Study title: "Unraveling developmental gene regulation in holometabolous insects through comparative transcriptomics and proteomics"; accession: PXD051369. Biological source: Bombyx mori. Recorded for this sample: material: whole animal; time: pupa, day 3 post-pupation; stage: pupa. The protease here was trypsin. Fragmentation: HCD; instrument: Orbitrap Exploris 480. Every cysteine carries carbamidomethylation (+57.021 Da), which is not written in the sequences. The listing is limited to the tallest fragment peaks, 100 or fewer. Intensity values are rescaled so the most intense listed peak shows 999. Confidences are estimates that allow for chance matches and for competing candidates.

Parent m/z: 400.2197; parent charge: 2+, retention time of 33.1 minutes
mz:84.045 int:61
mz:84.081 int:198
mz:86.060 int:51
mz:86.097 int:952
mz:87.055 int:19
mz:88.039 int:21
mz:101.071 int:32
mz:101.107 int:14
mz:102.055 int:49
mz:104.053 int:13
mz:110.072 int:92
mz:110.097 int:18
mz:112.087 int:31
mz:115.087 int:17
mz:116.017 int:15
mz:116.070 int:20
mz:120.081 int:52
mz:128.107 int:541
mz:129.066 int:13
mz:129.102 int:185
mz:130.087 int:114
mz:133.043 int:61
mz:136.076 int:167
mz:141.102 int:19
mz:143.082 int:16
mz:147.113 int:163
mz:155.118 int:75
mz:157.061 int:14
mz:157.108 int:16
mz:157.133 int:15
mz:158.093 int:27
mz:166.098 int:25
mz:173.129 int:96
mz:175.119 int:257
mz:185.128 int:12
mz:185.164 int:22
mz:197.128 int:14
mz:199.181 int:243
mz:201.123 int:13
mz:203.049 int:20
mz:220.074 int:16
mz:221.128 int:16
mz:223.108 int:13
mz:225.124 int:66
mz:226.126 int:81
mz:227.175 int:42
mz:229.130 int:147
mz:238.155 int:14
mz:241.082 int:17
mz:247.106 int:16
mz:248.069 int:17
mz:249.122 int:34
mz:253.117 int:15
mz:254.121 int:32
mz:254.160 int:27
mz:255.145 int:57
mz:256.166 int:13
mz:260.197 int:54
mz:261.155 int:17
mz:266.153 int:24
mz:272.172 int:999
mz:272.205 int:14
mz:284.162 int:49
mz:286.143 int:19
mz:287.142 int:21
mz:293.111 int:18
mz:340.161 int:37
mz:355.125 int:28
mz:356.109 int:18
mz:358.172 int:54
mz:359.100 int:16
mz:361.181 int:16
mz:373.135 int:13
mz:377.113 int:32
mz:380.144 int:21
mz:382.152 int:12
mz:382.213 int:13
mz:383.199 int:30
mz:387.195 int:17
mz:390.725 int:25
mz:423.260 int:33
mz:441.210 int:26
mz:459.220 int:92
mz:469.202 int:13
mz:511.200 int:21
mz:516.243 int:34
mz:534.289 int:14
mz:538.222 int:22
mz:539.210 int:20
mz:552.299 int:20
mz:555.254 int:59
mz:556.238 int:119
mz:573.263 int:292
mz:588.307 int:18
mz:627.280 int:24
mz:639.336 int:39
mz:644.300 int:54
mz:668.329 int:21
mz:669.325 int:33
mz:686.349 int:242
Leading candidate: ILDPDAR [leaning, 75%]
Observed mass: 798.425 Da
Peaks accounted for: imm(L/I) 86.097, imm(D) 88.039, imm(R-NH3) 112.087, y1-H2O 157.108, y1-NH3 158.093, y1 175.119, a2 199.181, b2 227.175, y2-NH3 229.130, y3 361.181, y4-NH3 441.210, y5-H2O 555.254, y5-NH3 556.238, y5 573.263, y6-H2O 668.329, y6-NH3 669.325, y6 686.349